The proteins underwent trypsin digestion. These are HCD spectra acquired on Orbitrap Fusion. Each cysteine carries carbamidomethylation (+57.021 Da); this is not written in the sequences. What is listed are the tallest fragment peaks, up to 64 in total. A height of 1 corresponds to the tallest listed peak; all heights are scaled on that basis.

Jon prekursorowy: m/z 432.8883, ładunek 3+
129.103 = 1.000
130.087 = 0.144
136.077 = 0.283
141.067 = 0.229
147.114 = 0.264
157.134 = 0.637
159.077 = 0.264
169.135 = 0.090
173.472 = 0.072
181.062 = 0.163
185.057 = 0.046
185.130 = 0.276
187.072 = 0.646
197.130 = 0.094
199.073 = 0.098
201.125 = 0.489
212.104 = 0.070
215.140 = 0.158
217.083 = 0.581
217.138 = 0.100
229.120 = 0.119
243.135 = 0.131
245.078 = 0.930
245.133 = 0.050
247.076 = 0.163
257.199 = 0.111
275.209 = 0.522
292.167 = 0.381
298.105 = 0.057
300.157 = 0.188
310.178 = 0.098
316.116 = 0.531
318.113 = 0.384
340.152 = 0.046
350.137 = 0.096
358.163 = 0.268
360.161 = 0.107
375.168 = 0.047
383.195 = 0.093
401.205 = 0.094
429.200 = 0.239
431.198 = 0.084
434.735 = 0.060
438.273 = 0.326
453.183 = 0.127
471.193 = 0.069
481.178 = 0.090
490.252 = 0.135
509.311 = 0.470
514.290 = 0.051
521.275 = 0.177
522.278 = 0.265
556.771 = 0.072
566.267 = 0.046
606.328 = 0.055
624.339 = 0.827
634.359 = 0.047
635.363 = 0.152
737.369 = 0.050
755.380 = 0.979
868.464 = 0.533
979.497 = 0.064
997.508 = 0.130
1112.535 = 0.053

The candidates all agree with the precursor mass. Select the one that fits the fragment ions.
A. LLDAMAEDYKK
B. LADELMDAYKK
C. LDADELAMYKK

Best fit: B

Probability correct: 0.99
Annotated peaks:
mz,ion
129.103,y1-H2O
755.380,y6
245.078,internal DE
624.339,y5
187.072,internal AD
157.134,a2
217.083,internal DE-CO
868.464,y7
316.116,internal ADE
275.209,y2
509.311,y4
318.113,internal MDA
292.167,internal YK
438.273,y3
136.077,imm(Y)
185.130,b2
358.163,internal DEL
147.114,y1
159.077,internal AD-CO
429.200,b4
300.157,b3
247.076,internal MD
215.140,internal EL-CO
130.087,y1-NH3
490.252,y8-H2O 2+
243.135,internal EL
997.508,y8
257.199,y2-H2O
360.161,internal LMD
217.138,internal LM-CO
350.137,internal DAY
401.205,a4
481.178,internal MDAY
431.198,internal LMDA
556.771,y9 2+
979.497,y8-H2O
434.735,y7 2+
298.105,internal ADE-H2O
606.328,y5-H2O
1112.535,y9
245.133,internal LM
737.369,y6-H2O
340.152,internal DEL-H2O